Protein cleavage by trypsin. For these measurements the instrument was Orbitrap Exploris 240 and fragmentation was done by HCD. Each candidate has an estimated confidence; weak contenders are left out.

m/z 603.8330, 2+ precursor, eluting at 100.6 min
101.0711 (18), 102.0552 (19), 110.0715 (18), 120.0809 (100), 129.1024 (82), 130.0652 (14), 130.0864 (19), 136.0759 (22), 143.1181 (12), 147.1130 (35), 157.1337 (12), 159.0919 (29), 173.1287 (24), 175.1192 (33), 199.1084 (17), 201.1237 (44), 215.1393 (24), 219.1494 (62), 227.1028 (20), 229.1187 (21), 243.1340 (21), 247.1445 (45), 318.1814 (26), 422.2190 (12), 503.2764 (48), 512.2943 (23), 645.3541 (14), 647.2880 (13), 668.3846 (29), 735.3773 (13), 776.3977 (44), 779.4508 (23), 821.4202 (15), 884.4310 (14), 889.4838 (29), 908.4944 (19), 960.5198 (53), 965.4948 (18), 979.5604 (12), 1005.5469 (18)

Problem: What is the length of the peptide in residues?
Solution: Residue count: 10.

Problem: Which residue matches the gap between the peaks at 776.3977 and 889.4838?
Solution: The gap equals 113.0861 and corresponds to leucine or isoleucine (L/I), which has a residue mass of 113.0841.

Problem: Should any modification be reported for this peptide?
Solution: Negative.

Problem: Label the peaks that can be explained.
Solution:
147.11	y1 +K
645.35	y5
776.40	y6 +M
889.48	y7 +I
960.52	y8 +A
247.14	b2 +VF
318.18	b3 +A
129.10	y1-H2O
130.09	y1-NH3
219.15	a2
101.07	imm(Q)
102.06	imm(E)
120.08	imm(F)

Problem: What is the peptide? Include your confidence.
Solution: VFAIMEQLQK, probability 0.99

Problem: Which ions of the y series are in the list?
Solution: y1, y5, y6, y7 and y8.

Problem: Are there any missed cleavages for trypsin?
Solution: Missed cleavages: none.

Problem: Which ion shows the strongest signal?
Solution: Peak at m/z 120.0809, assigned imm(F): the immonium ion of phenylalanine.